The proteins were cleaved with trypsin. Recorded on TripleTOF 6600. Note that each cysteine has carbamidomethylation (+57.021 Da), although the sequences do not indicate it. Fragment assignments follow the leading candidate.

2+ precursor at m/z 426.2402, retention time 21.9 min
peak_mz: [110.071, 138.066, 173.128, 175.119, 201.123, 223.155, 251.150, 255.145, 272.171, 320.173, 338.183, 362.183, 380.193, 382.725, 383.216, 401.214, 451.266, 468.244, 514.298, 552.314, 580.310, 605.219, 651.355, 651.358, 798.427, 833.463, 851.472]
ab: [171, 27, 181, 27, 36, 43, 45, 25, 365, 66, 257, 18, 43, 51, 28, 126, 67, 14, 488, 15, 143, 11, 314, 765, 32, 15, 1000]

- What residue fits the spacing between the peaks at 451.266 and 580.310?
  The difference is 129.044, which corresponds to glutamate (E), residue mass 129.043.

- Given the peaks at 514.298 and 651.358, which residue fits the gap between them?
  The residue mass of histidine (H) is 137.059, which matches the gap of 137.060.

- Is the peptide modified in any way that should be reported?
  No, none to report.

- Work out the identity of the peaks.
  175.119 [y1] | 272.171 [y2] | 401.214 [y3] | 514.298 [y4] | 651.358 [y5] | 382.725 [y6++] | 201.123 [b2] | 338.183 [b3] | 451.266 [b4] | 580.310 [b5] | 255.145 [y2-NH3] | 320.173 [b3-H2O] | 173.128 [a2] | 552.314 [a5] | 851.472 [precursor] | 223.155 [LH-CO internal] | 251.150 [LH internal] | 362.183 [HIE-H2O internal] | 380.193 [HIE internal] | 110.071 [H immonium]

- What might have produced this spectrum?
  1) SLHIEPR: high, 99%

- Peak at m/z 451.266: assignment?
  Ion b4 is the peak at m/z 451.266: the first 4 residues (SLHI), charge 1+.

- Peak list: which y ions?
  y1, y2, y3, y4, y5 and y6.

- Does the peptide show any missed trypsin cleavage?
  It has none.